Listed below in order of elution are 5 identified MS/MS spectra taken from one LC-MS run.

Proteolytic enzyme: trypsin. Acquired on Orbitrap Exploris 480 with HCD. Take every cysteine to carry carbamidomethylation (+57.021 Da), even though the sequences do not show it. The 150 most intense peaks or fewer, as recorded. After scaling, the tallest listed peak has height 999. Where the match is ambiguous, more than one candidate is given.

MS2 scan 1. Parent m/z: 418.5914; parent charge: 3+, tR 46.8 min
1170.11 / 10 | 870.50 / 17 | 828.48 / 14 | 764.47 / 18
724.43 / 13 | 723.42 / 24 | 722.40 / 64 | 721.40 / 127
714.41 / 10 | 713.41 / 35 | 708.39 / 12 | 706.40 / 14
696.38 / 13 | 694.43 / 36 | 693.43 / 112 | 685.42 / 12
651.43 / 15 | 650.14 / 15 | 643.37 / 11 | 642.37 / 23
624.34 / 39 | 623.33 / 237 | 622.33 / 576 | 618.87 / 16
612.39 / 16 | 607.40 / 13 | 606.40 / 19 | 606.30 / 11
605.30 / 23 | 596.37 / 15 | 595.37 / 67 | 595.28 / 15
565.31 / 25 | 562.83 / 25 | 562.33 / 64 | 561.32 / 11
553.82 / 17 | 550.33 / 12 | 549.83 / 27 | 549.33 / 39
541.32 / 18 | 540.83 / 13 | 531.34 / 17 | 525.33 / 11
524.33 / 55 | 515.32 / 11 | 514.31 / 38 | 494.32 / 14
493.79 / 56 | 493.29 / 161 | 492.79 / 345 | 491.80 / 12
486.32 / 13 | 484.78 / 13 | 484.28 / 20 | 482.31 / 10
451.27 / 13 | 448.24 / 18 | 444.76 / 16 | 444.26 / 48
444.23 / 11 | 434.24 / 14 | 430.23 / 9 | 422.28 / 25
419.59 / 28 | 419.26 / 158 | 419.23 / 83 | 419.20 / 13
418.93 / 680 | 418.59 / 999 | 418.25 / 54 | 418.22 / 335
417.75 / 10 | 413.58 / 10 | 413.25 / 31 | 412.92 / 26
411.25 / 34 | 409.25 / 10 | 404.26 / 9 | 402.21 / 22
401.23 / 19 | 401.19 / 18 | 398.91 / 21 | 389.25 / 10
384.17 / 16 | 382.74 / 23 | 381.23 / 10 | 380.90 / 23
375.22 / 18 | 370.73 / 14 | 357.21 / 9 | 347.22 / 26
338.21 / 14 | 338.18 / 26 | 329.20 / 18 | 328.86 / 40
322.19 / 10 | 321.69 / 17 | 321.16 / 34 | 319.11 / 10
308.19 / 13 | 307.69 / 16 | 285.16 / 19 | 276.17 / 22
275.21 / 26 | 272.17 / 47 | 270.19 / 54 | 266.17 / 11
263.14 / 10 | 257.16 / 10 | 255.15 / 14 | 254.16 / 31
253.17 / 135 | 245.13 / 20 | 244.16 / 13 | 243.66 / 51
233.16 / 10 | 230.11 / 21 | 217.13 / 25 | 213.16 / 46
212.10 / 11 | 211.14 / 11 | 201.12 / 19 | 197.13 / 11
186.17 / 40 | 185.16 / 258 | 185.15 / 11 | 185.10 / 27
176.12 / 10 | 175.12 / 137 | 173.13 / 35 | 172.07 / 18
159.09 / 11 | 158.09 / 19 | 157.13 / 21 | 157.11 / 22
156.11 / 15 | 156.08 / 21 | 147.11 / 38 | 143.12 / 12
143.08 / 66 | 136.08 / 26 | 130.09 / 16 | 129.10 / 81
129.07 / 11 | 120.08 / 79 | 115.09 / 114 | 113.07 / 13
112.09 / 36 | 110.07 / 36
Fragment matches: 175.12 -> y1 +R, 272.17 -> y2 +P, 612.39 -> y5 +AIR, 370.73 -> y6^2 +Q, 444.26 -> y7^2 +F, 492.79 -> y8^2 +P, 328.86 -> y8^3, 380.90 -> y9^3 +R, 270.19 -> b2 +IR, 514.31 -> b4 +PF, 642.37 -> b5 +Q, 321.69 -> b5^2, 713.41 -> b6 +A, 357.21 -> b6^2, 491.80 -> b8^2 +IR, 157.11 -> y1-H2O, 158.09 -> y1-NH3, 254.16 -> y2-H2O, 255.15 -> y2-NH3, 411.25 -> y3-NH3, 524.33 -> y4-NH3, 595.37 -> y5-NH3, 723.42 -> y6-NH3, 870.50 -> y7-NH3, 484.28 -> y8-NH3^2, 562.33 -> y9-NH3^2, 253.17 -> b2-NH3, 696.38 -> b6-NH3, 486.32 -> a4, 685.42 -> a6, 412.92 -> prec-NH3^3, 418.59 -> prec^3, 401.23 -> int. RPF, 444.23 -> int. PFQA, 112.09 -> Imm-R-NH3, 120.08 -> Imm-F, 176.12 -> y1 13C, 322.19 -> b5^2 13C, 329.20 -> y8^3 13C, 381.23 -> y9^3 13C, 413.25 -> prec-NH3^3 13C, 413.58 -> prec-NH3^3 13C2, 418.93 -> prec^3 13C, 419.26 -> prec^3 13C2, 419.59 -> prec^3 13C3, 444.76 -> y7^2 13C, 484.78 -> y8-NH3^2 13C, 493.29 -> y8^2 13C, 493.79 -> y8^2 13C2, 515.32 -> b4 13C, 525.33 -> y4-NH3 13C, 562.83 -> y9-NH3^2 13C, 596.37 -> y5-NH3 13C, 643.37 -> b5 13C, 714.41 -> b6 13C, 724.43 -> y6-NH3 13C
Leading candidate: IRPFQAIRPR
Chance of being right: 99%
Not ruled out: none in contention
Chemical formula: C57H96N20O12
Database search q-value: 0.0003
Order not shown by the fragments: I7-R8

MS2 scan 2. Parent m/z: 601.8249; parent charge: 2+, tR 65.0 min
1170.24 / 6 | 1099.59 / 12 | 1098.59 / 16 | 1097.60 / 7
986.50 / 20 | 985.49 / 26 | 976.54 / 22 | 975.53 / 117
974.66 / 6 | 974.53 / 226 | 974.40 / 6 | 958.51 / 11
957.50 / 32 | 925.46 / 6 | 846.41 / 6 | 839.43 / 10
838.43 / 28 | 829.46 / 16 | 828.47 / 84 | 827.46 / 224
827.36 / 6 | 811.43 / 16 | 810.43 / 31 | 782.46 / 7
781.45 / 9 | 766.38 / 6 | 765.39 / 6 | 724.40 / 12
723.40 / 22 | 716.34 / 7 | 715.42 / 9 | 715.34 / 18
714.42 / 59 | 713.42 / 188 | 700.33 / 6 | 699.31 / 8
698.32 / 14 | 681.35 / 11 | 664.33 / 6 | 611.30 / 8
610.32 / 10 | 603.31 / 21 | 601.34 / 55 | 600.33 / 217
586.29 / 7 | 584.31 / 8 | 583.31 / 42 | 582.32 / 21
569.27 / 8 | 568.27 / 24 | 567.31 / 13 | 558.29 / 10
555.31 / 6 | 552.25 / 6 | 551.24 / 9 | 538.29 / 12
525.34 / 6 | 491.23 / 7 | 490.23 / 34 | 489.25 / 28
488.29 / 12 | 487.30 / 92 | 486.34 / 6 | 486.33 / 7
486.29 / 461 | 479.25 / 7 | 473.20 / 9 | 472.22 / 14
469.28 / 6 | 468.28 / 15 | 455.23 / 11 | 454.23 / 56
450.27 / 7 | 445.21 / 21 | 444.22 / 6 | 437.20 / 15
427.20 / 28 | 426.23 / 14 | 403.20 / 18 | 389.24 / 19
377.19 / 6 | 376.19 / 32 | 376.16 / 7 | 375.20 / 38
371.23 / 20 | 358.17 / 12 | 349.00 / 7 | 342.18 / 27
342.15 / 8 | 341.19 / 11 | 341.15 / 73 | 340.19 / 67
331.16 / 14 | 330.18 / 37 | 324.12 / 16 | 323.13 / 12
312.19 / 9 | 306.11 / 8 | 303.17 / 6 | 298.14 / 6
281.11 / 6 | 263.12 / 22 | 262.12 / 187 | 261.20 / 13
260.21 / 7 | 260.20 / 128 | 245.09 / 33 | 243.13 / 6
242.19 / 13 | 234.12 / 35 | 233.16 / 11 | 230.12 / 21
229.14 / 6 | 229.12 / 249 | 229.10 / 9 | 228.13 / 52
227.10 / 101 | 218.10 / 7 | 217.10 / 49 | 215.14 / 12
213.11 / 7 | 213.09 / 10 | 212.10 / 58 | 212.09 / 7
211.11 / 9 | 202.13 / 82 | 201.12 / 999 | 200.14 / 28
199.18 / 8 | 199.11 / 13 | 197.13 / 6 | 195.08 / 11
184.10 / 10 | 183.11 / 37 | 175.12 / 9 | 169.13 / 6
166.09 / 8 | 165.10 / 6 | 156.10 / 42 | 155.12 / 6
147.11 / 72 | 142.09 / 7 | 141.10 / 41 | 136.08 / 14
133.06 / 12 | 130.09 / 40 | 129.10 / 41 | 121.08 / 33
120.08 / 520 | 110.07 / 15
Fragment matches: 147.11 -> y1 +K, 260.20 -> y2 +I, 389.24 -> y3 +E, 486.29 -> y4 +P, 713.42 -> y6 +IN, 827.46 -> y7 +N, 974.53 -> y8 +F, 229.12 -> b2 +DI, 376.19 -> b3 +F, 490.23 -> b4 +N, 129.10 -> y1-H2O, 130.09 -> y1-NH3, 242.19 -> y2-H2O, 371.23 -> y3-H2O, 468.28 -> y4-H2O, 582.32 -> y5-H2O, 583.31 -> y5-NH3, 810.43 -> y7-NH3, 957.50 -> y8-NH3, 479.25 -> y8-NH3^2, 211.11 -> b2-H2O, 358.17 -> b3-H2O, 472.22 -> b4-H2O, 473.20 -> b4-NH3, 586.29 -> b5-NH3, 700.33 -> b6-NH3, 201.12 -> a2, 199.11 -> int. PE-CO, 200.14 -> int. NI-CO, 212.10 -> int. NP, 215.14 -> int. EI-CO, 227.10 -> int. PE, 228.13 -> int. NI, 234.12 -> int. FN-CO, 243.13 -> int. EI, 262.12 -> int. FN, 323.13 -> int. NPE-H2O, 340.19 -> int. PEI, 341.15 -> int. NPE, 342.18 -> int. NIN, 375.20 -> int. IFN, 454.23 -> int. INPE, 489.25 -> int. FNIN, 120.08 -> Imm-F, 121.08 -> Imm-F 13C, 202.13 -> a2 13C, 213.11 -> int. NP 13C, 229.14 -> int. NI 13C, 230.12 -> b2 13C, 261.20 -> y2 13C, 263.12 -> int. FN 13C, 341.19 -> int. PEI 13C, 342.15 -> int. NPE 13C, 377.19 -> b3 13C, 455.23 -> int. INPE 13C, 469.28 -> y4-H2O 13C, 487.30 -> y4 13C, 488.29 -> y4 13C2, 491.23 -> b4 13C, 584.31 -> y5-NH3 13C, 714.42 -> y6 13C, 715.42 -> y6 13C2, 828.47 -> y7 13C, 958.51 -> y8-NH3 13C, 975.53 -> y8 13C, 976.54 -> y8 13C2
Leading candidate: DIFNINPEIK
Chance of being right: 99%
Not ruled out: none in contention
Chemical formula: C55H87N13O17
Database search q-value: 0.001
Order not shown by the fragments: D1-I2, I5-N6

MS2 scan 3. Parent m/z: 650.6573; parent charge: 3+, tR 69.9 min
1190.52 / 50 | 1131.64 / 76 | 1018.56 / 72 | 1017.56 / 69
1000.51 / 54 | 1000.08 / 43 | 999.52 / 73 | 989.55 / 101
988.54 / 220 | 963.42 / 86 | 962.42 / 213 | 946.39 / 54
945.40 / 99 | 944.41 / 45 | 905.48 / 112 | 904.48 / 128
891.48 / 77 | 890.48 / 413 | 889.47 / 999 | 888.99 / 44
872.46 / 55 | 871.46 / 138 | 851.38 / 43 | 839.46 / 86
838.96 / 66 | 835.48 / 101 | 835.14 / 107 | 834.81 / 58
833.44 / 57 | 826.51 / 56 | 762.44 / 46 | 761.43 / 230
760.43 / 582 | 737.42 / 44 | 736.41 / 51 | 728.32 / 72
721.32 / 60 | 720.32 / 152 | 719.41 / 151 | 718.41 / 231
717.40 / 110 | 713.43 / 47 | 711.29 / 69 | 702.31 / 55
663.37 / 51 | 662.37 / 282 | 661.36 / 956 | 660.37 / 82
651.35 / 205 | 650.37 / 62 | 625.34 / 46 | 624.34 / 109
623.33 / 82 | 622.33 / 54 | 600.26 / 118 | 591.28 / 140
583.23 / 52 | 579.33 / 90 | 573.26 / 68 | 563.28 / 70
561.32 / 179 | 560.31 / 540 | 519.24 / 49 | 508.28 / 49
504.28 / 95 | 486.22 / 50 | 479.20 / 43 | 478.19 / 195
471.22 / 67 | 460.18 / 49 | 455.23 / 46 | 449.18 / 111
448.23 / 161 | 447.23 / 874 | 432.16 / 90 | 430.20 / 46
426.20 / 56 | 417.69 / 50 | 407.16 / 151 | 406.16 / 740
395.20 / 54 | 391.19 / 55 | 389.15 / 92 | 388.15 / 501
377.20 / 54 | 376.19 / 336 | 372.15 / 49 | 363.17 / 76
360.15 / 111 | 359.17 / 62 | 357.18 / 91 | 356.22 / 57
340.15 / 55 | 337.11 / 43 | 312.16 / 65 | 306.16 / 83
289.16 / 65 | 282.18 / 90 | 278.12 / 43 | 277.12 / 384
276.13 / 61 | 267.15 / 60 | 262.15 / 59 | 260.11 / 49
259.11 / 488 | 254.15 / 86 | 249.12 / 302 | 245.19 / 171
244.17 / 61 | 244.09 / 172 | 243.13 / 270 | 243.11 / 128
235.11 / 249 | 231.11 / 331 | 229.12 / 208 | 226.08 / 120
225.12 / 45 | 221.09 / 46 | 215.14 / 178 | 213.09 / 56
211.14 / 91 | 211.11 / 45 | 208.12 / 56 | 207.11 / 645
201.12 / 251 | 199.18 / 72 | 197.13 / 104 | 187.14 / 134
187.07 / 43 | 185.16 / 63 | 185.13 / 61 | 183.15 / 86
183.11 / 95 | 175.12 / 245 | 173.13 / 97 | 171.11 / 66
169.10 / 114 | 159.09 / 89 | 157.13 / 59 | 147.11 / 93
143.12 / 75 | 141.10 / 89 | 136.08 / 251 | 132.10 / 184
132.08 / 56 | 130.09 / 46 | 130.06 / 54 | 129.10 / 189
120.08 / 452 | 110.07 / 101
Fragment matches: 175.12 -> y1 +R, 289.16 -> y2 +N, 376.19 -> y3 +S, 447.23 -> y4 +A, 560.31 -> y5 +L, 661.36 -> y6 +T, 760.43 -> y7 +V, 889.47 -> y8 +E, 988.54 -> y9 +V, 235.11 -> b2 +SF, 363.17 -> b3 +Q, 478.19 -> b4 +D, 591.28 -> b5 +L, 720.32 -> b6 +E, 962.42 -> b8 +NQ, 1190.52 -> b10 +VE, 359.17 -> y3-NH3, 430.20 -> y4-NH3, 871.46 -> y8-H2O, 460.18 -> b4-H2O, 573.26 -> b5-H2O, 702.31 -> b6-H2O, 944.41 -> b8-H2O, 945.40 -> b8-NH3, 207.11 -> a2, 563.28 -> a5, 157.13 -> int. LA-CO, 173.13 -> int. VT-CO, 183.11 -> int. VT-H2O, 185.13 -> int. LA, 187.14 -> int. TL-CO, 197.13 -> int. TL-H2O, 201.12 -> int. VT, 215.14 -> int. TL, 225.12 -> int. LE-H2O, 229.12 -> int. DL, 243.11 -> int. NQ, 243.13 -> int. LE, 244.09 -> int. QD, 276.13 -> int. FQ, 357.18 -> int. QDL, 372.15 -> int. ENQ, 471.22 -> int. ENQV, 486.22 -> int. QDLE, 120.08 -> Imm-F, 208.12 -> a2 13C, 377.20 -> y3 13C, 448.23 -> y4 13C, 479.20 -> b4 13C, 561.32 -> y5 13C, 662.37 -> y6 13C, 663.37 -> y6 13C2, 721.32 -> b6 13C, 761.43 -> y7 13C, 762.44 -> y7 13C2, 890.48 -> y8 13C, 891.48 -> y8 13C2, 963.42 -> b8 13C, 989.55 -> y9 13C
Leading candidate: SFQDLENQVEVTLASNR
Chance of being right: 99%
Not ruled out: none in contention
Chemical formula: C82H132N24O31
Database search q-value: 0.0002
Order not shown by the fragments: S1-F2, N7-Q8

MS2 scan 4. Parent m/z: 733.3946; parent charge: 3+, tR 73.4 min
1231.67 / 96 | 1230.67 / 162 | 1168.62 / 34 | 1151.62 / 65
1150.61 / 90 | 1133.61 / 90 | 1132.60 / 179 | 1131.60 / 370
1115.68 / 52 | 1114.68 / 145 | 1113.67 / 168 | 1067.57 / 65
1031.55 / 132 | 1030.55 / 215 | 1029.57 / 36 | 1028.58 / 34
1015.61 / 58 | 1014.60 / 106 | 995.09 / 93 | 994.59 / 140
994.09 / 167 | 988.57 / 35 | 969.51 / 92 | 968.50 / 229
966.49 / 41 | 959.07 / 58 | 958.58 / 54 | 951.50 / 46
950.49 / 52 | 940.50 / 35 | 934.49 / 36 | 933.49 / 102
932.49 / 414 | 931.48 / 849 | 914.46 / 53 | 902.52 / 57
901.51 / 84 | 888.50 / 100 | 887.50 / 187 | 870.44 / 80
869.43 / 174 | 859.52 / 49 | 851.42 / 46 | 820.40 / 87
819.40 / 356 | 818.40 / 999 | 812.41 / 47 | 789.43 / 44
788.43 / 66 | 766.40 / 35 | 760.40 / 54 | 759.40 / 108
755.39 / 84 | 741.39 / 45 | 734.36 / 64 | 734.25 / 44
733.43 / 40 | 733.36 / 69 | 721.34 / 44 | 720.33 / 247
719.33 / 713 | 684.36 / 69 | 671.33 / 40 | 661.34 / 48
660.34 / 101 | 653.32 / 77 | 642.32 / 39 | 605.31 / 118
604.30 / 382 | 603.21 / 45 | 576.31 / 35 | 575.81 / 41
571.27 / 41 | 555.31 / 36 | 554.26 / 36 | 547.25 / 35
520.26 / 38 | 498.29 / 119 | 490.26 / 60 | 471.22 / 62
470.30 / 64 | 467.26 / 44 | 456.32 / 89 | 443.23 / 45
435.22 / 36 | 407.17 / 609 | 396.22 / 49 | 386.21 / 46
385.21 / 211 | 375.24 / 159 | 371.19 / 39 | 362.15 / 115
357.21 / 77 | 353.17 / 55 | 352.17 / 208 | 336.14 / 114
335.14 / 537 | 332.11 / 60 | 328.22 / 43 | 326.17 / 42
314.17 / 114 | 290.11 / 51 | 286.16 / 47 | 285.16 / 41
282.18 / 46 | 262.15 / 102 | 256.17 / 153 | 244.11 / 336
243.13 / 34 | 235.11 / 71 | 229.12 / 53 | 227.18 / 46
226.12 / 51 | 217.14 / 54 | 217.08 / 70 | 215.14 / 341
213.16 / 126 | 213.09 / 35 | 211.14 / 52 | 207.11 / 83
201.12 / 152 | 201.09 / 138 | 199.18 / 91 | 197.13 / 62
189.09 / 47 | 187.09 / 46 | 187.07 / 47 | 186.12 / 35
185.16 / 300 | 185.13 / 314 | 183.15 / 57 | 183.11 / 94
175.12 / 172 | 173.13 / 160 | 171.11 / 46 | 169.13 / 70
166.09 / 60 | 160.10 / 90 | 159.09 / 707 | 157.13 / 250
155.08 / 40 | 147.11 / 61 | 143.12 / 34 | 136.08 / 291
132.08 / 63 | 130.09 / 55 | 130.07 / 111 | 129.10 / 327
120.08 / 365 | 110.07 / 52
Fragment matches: 175.12 -> y1 +R, 262.15 -> y2 +S, 375.24 -> y3 +I, 490.26 -> y4 +D, 604.30 -> y5 +N, 719.33 -> y6 +D, 818.40 -> y7 +V, 931.48 -> y8 +L, 1030.55 -> y9 +V, 1131.60 -> y10 +T, 1230.67 -> y11 +V, 185.13 -> b2 +AL, 256.17 -> b3 +A, 385.21 -> b4 +E, 498.29 -> b5 +L, 555.31 -> b6 +G, 684.36 -> b7 +E, 755.39 -> b8 +A, 812.41 -> b9 +G, 869.43 -> b10 +G, 968.50 -> b11 +V, 1067.57 -> b12 +V, 1168.62 -> b13 +T, 914.46 -> y8-NH3, 851.42 -> b10-H2O, 950.49 -> b11-H2O, 1150.61 -> b13-H2O, 157.13 -> a2, 357.21 -> a4, 470.30 -> a5, 143.12 -> int. LG-CO, 171.11 -> int. LG, 173.13 -> int. VT-CO, 183.11 -> int. VT-H2O, 185.16 -> int. VL-CO, 187.07 -> int. GE, 201.09 -> int. AE, 201.12 -> int. VT, 213.16 -> int. VL, 215.14 -> int. EL-CO, 229.12 -> int. DI, 243.13 -> int. EL, 285.16 -> int. AGGV, 314.17 -> int. LAE, 371.19 -> int. AELG, 386.21 -> b4 13C, 605.31 -> y5 13C, 720.33 -> y6 13C, 721.34 -> y6 13C2, 819.40 -> y7 13C, 820.40 -> y7 13C2, 870.44 -> b10 13C, 932.49 -> y8 13C, 933.49 -> y8 13C2, 934.49 -> y8 13C3, 951.50 -> b11-H2O 13C, 969.51 -> b11 13C, 1031.55 -> y9 13C, 1132.60 -> y10 13C, 1133.61 -> y10 13C2, 1151.62 -> b13-H2O 13C, 1231.67 -> y11 13C
Leading candidate: ALAELGEAGGVVTVLVDNDISR
Chance of being right: 99%
Not ruled out: none in contention
Chemical formula: C94H160N26O34
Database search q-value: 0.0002
Order not shown by the fragments: A1-L2

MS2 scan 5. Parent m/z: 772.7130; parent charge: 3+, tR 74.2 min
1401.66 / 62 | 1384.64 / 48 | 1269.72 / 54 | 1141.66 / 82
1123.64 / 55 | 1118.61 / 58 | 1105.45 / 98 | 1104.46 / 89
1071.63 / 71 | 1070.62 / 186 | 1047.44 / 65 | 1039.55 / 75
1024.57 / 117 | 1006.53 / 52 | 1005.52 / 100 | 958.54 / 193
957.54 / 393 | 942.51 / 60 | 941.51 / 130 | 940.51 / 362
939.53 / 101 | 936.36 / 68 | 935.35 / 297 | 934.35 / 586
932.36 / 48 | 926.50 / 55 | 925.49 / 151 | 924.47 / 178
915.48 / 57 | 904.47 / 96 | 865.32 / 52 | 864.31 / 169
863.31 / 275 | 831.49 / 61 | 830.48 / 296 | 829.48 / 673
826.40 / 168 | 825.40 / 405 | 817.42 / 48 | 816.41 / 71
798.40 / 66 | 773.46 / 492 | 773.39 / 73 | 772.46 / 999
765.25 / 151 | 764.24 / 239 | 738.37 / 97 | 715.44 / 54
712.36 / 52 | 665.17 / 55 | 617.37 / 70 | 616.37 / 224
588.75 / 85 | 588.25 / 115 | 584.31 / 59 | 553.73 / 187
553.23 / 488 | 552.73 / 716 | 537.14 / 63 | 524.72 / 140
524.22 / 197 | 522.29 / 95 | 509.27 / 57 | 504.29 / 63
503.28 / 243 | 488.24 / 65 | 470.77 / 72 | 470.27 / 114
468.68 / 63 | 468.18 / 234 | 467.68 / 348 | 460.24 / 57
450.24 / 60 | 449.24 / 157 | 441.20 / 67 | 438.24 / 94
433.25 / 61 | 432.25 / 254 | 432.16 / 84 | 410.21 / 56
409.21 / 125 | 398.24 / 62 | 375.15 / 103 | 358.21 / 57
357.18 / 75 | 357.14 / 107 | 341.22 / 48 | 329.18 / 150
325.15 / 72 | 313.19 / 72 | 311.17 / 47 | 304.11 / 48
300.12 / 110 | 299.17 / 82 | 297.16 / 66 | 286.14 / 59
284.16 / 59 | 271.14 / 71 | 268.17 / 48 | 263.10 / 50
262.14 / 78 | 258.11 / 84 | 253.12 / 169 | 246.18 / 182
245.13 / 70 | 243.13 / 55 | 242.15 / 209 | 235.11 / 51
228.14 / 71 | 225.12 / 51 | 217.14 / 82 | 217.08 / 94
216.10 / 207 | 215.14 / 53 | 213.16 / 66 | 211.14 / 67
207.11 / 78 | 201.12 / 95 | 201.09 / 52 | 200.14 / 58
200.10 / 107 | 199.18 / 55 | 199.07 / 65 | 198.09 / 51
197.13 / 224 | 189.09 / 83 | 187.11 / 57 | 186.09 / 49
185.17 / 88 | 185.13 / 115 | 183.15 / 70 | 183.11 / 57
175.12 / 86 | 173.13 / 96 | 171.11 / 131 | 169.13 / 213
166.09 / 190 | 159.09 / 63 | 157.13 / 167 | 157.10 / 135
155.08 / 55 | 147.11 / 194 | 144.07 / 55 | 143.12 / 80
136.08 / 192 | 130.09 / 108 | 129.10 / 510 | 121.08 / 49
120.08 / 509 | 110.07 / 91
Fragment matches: 147.11 -> y1 +K, 262.14 -> y2 +D, 409.21 -> y3 +F, 522.29 -> y4 +I, 738.37 -> y6 +SE, 825.40 -> y7 +S, 924.47 -> y8 +V, 1401.66 -> y12, 217.08 -> b2 +DT, 375.15 -> b4 +TG, 488.24 -> b5 +I, 816.41 -> b8 +SQI, 915.48 -> b9 +V, 129.10 -> y1-H2O, 130.09 -> y1-NH3, 504.29 -> y4-H2O, 1384.64 -> y12-NH3, 199.07 -> b2-H2O, 300.12 -> b3-H2O, 357.14 -> b4-H2O, 798.40 -> b8-H2O, 189.09 -> a2, 460.24 -> a5, 120.08 -> Imm-F, 121.08 -> Imm-F 13C, 410.21 -> y3 13C, 826.40 -> y7 13C
Leading candidate: DTTGISQIVFDNTVSSEIFDK
Chance of being right: 99%
Not ruled out: none in contention
Chemical formula: C101H158N24O38
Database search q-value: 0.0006
Order not shown by the fragments: D1-T2, T3-G4, S6-I8, F10-T13, S16-E17